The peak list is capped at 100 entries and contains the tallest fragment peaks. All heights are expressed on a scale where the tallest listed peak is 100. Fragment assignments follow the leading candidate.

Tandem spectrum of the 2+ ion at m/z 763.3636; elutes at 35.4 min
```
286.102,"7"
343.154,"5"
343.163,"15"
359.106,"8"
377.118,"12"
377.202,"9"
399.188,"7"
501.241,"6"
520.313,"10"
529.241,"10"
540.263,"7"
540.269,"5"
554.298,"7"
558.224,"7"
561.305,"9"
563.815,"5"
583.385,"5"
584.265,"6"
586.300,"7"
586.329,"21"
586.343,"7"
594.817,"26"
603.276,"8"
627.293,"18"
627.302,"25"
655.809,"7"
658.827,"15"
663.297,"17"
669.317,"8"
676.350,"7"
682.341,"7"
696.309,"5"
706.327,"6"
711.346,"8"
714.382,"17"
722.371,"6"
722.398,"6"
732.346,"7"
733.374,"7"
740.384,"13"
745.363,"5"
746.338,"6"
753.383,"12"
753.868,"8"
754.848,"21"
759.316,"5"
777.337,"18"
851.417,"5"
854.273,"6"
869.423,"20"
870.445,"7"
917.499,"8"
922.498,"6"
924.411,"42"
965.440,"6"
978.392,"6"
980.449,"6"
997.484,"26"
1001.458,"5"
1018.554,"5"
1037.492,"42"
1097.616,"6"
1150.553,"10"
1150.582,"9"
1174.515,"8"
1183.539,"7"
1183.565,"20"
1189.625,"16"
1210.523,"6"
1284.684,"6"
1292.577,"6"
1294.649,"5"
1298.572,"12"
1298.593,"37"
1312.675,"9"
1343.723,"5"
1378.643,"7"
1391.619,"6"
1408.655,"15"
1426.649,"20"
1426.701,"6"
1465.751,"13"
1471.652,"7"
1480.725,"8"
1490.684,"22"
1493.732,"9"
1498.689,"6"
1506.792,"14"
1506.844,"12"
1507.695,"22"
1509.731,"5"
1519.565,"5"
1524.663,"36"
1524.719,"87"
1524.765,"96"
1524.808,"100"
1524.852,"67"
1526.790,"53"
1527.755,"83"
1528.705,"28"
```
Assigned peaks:
y(3): 377.202
y(4): 540.269
y(5): 627.302
y(6): 740.384
y(7): 869.423
y(8): 997.484
y(9): 1183.565
y(10): 1298.593
y(11): 1426.649
b(3): 343.163
b(4): 529.241
y(6)-H2O: 722.371
y(7)-H2O: 851.417
y(8)-NH3: 980.449
p-NH3++: 754.848
Call: VQDWQELSYTEK
P(correct): 99%
Modified residues: none
Elemental formula: C68H100N16O24
Calculated monoisotopic mass: 1524.7096 Da
Precursor error: +2.0 ppm
Share of listed intensity explained: 15%
Stretches of unproven order: T10-K12

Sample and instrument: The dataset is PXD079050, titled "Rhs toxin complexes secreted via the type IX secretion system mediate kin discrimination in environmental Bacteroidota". The material is from Chryseobacterium nematophagum. Conditions of this sample: material: culture supernatant (secreted proteins); time: overnight culture; extract: TCA precipitation. Protease used: trypsin. Instrument: timsTOF HT.